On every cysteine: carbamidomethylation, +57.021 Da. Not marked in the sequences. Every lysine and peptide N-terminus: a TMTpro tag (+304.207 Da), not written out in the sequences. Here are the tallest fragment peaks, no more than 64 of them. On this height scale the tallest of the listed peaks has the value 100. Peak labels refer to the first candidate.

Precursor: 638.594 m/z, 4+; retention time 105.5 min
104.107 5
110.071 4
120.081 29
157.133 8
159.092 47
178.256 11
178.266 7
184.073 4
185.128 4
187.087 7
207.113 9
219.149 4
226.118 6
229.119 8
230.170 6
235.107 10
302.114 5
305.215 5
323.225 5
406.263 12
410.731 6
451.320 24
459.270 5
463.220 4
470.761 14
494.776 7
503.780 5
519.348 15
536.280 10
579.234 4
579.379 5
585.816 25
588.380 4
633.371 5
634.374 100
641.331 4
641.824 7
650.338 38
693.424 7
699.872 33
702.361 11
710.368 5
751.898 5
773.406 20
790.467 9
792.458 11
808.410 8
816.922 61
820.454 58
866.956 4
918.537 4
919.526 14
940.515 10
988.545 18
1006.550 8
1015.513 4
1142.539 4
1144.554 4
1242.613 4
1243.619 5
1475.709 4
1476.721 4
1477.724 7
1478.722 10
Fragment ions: no assignments
First choice: no confident match

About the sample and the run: The sample material stems from Mus musculus. The sample: material: heart. Digestion enzyme: trypsin. Fragmentation by HCD; spectra measured on Orbitrap Fusion Lumos.